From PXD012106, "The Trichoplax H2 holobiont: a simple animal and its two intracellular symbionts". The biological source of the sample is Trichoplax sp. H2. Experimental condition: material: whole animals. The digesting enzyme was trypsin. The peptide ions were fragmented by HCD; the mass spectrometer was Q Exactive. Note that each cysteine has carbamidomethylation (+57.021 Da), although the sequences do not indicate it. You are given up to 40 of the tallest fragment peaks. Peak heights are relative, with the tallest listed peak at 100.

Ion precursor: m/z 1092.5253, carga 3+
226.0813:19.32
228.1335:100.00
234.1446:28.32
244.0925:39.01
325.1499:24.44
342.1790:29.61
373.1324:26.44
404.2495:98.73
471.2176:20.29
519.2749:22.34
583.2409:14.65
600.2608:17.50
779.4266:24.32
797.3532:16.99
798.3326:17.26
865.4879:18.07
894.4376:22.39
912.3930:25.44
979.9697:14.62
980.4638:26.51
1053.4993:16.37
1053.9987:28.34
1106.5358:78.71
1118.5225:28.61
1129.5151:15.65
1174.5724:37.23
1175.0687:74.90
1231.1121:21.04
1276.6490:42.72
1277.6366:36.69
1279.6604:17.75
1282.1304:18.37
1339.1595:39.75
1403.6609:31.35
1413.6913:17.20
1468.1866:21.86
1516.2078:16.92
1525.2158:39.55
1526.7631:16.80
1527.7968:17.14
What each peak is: y(2) at 234.1446, y(4) at 404.2495, y(5) at 519.2749, y(7) at 779.4266, y(10) at 1106.5358, y(12) at 1276.6490, y(13) at 1413.6913, y(14) at 1526.7631, y(18)++ at 979.9697, y(19)++ at 1053.4993, y(21)++ at 1174.5724, y(22)++ at 1231.1121, b(2) at 228.1335, b(3) at 342.1790, b(4) at 471.2176, b(5) at 600.2608, y(27)-NH3++ at 1516.2078, b(3)-NH3 at 325.1499, b(5)-NH3 at 583.2409, b(7)-NH3 at 798.3326, internal NE-H2O at 226.0813, internal NE at 244.0925, internal NEE at 373.1324, y(18)++ iso1 at 980.4638, y(19)++ iso1 at 1053.9987, y(21)++ iso1 at 1175.0687
Call: NLNEENTILEFSTEDLHGLPDDFLDGLSK
Est. probability: 99%
PTMs: none | Elemental formula: C143H219N35O53 | Calculated monoisotopic mass: 3274.5517 Da | Precursor mass error: +0.7 ppm | Explained intensity: 71% | Measured neutral mass: 3274.554 Da | Order not shown by the fragments: N1-L2, N6-T7, L9-E10, S12-D15, G18-L19, P20-D22, F23-L24, G26-L27, S28-K29